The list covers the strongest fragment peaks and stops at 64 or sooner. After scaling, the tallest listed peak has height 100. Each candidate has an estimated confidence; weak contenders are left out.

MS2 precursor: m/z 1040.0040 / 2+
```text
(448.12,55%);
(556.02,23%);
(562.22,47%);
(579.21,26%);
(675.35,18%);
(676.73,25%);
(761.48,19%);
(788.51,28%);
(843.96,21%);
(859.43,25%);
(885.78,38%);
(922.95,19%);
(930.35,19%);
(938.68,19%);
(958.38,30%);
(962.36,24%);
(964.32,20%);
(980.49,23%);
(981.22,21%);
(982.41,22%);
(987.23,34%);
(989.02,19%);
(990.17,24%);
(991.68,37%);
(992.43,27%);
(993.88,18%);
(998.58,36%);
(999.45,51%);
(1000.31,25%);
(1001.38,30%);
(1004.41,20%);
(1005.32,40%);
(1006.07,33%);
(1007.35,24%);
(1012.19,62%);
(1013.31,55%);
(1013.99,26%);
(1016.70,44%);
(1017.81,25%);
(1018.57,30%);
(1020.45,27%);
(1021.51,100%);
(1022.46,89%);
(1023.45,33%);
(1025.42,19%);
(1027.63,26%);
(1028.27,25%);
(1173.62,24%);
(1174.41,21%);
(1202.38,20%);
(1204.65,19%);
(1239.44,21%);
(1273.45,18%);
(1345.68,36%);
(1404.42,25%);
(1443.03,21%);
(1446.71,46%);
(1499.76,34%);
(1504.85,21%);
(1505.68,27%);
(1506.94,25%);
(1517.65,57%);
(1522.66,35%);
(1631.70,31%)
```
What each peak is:
448.12,y4
562.22,y5
675.35,y6
788.51,y7 or y15 2+
859.43,y8
1021.51,b10
1173.62,y11
1202.38,b12-H2O
1273.45,b13-H2O
1345.68,y13
1446.71,y14
1517.65,b15
1631.70,b16
Top candidate: EFGGLETGDDQAALLNPGFK
Assignment confidence: 99%
Modifications: none
Formula: C92H139N23O32
Theoretical neutral mass: 2077.9956 Da
Share of listed intensity explained: 25%
Stretches of unproven order: E1-E6, G8-D9, Q11-A12, A13-L14, P17-K20

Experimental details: The enzyme used for digestion was trypsin. MS2 fragmentation method: CID. Expect fragment mass errors of up to 0.5 m/z.